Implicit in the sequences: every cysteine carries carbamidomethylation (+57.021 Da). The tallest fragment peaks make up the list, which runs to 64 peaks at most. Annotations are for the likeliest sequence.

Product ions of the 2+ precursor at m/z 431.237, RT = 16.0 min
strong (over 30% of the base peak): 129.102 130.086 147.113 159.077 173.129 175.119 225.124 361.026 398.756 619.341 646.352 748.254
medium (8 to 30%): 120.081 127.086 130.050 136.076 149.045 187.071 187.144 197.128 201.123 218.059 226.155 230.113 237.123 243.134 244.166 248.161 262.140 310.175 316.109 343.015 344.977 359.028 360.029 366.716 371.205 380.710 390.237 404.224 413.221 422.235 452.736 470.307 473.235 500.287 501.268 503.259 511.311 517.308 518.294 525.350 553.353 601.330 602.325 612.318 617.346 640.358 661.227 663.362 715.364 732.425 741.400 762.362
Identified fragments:
- y1+ +K, 147.113
- y2+ +D, 262.140
- y3+ +K, 390.237
- y4+ +Q, 518.294
- y5+ +T, 619.341
- y5++, 310.175
- y6+ +L, 732.425
- y6++, 366.716
- b1+ +[Acetyl]-S, 130.050
- b2+ +L, 243.134
- b6+, 715.364
- y1-H2O+, 129.102
- y1-NH3+, 130.086
- y4-H2O+, 500.287
- y4-NH3+, 501.268
- y5-H2O+, 601.330
- b2-H2O+, 225.124
- parent-H2O++, 422.235
- internal TQKD, 473.235
ID: [Acetyl]-SLTQKDK
Est. probability: 0.99
Elemental formula: C36H64N10O14
Explained intensity: 36%
Backbone bonds with an ion: 6 of 6
Source protein: LA-Hbalpha1 (A0A1L6UZZ9)
Neutral mass: 860.459 Da
Order taken from the database: none

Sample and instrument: The sample analysed here came from Dicentrarchus labrax. Recorded for this sample: material: blood serum. Proteins were subjected to digestion with trypsin. Spectrometer: Orbitrap Exploris 480.